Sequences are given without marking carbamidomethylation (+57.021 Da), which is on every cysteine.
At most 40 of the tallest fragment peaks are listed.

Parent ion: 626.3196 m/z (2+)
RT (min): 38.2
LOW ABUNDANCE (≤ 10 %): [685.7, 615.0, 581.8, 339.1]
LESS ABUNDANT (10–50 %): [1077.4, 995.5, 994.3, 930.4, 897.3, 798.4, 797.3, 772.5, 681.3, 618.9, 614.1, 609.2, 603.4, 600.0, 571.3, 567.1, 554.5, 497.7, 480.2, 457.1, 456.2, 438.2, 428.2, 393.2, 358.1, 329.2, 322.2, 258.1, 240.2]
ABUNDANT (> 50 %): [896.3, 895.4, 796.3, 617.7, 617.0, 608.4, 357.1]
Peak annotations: b3-H2O 240.2, b3 258.1, y2 322.2, a4 329.2, b4-H2O 339.1, b4 357.1, b4 isotope 358.1, y3 393.2, a5 428.2, b5-H2O 438.2, b5 456.2, y4 480.2, y9++ 497.7, y10++ 554.5, y5 567.1, b6 571.3, prec-H2O++ 617.7, y6 681.3, y7 796.3, y7 isotope 797.3, y8 895.4, y8 isotope 896.3, b10 930.4, y9 994.3, b11 1077.4
Candidates, best first: {"GSIVVDNSSAFR": "99%"}
Mods: none | Molecular formula: C53H86N16O19 | Theoretical neutral mass: 1250.6255 Da | Precursor mass error: -0.7 ppm | Bond coverage: 10 of 11 | Neutral mass: 1250.625 Da

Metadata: Peptides were generated by digestion with trypsin. The method of fragmentation was CID. Fragments were measured at unit resolution, so match them within 0.5 m/z.